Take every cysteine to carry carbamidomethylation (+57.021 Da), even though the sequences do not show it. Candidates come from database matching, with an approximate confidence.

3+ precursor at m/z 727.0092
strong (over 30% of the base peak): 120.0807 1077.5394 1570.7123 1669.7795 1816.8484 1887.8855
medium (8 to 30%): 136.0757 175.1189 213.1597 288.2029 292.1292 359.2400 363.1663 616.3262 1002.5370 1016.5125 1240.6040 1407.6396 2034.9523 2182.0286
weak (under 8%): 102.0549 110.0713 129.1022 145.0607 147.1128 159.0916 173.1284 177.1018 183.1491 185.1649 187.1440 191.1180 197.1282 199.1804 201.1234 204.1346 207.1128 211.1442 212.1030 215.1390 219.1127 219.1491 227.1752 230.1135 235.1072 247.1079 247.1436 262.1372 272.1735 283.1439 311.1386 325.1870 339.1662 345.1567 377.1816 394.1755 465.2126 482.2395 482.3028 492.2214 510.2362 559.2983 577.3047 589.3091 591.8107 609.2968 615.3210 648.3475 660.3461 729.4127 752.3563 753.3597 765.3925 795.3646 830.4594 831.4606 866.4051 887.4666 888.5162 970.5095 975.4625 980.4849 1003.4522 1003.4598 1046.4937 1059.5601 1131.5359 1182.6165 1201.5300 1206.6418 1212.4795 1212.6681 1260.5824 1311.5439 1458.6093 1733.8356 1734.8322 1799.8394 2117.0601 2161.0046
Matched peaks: y1 +R at 175.1189, y2 +I at 288.2029, y3 +A at 359.2400, y8 at 887.4666, y9 +E at 1016.5125, y10 +D at 1131.5359, y11 +E at 1260.5824, y12 +F at 1407.6396, y13 +Y at 1570.7123, y14 +V at 1669.7795, y15 +F at 1816.8484, y16 +A at 1887.8855, y17 +F at 2034.9523, y18^2+ +G at 1046.4937, b2 +SG at 145.0607, b3 +F at 292.1292, b4 +A at 363.1663, b5 +F at 510.2362, b6 +V at 609.2968, b4-H2O at 345.1567, b5-H2O at 492.2214, a5 at 482.2395, internal FA-CO at 191.1180, internal FA at 219.1127, internal FV-CO at 219.1491, internal FV at 247.1436, internal YF-CO at 283.1439, internal YF at 311.1386, E immonium at 102.0549, F immonium at 120.0807, Y immonium at 136.0757
Match: SGFAFVYFEDERDAADAIR [near certain]
Modifications: none
Chemical formula: C98H139N25O32
Bond coverage: 14 of 18
Order not fixed by the main ion series: R12-D16

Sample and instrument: The sample comes from Nicotiana benthamiana. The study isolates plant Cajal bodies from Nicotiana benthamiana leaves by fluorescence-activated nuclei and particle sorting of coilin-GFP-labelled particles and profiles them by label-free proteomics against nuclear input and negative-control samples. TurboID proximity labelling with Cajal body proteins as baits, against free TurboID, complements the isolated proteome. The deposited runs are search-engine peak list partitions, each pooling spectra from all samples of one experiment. Sample conditions: material: leaf nuclear fractions and isolated Cajal bodies; extract: fluorescence-activated sorted nuclei and particles, crosslink reversed; method: label-free, Orbitrap Exploris 480, top20 HCD; pooled peak list. The sample was digested using trypsin. Fragments with a clear isotope pattern were recalculated as singly charged ions.